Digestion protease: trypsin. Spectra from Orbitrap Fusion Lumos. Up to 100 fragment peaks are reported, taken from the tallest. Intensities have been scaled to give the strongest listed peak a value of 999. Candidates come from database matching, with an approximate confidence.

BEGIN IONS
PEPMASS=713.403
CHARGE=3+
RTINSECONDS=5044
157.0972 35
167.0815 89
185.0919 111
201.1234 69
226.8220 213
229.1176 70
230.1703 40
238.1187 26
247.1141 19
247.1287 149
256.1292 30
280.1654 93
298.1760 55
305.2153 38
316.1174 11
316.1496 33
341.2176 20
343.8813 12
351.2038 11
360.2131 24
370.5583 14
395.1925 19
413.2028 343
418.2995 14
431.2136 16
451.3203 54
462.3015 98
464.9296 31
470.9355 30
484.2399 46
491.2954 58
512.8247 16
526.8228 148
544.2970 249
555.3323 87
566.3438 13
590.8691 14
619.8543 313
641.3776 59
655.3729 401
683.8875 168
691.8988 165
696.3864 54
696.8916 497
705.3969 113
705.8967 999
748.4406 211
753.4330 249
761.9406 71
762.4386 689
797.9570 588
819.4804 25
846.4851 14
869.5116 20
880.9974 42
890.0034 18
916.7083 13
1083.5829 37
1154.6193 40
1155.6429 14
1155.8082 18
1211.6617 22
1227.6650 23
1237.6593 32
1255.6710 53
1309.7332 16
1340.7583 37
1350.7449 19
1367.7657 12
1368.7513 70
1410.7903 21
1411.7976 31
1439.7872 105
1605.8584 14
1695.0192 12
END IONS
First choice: [TMTpro]-WK[TMTpro]EGEATLAPSLDL
Assignment confidence: 99%
Other candidates: none close
Mods: a TMTpro tag on the N-terminus and a TMTpro tag on K2 | Chemical formula: C85[13C]14H158N18[15N]4O29 | Calculated mass: 2137.1916 Da | Bond coverage: 12 of 13 | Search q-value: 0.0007 | Measured neutral mass: 2137.187 Da | Specificity: one end was not made by the enzyme | Order not shown by the fragments: D13-L14
Explained peaks: PS-CO internal = 157.0972, PS-H2O internal = 167.0815, PS internal = 185.0919, SL internal = 201.1234, y2-H2O = 229.1176, APS-H2O internal = 238.1187, y2 = 247.1287, APS internal = 256.1292, PSL-H2O internal = 280.1654, PSL internal = 298.1760, intact tag = 305.2153, SLD internal = 316.1496, y3 = 360.2131, PSLD internal = 413.2028, b2²⁺ = 462.3015, b1 = 491.2954, b3²⁺ = 526.8228, y5 = 544.2970, b4²⁺ = 555.3323, b5²⁺ = 619.8543, b6²⁺ = 655.3729, b7-H2O²⁺ = 696.8916, b7²⁺ = 705.8967, b8-H2O²⁺ = 753.4330, b8²⁺ = 762.4386, b9²⁺ = 797.9570, b10²⁺ = 846.4851, b11-H2O²⁺ = 880.9974, b11²⁺ = 890.0034, b6 = 1309.7332, b7 = 1410.7903, b7 M+1 = 1411.7976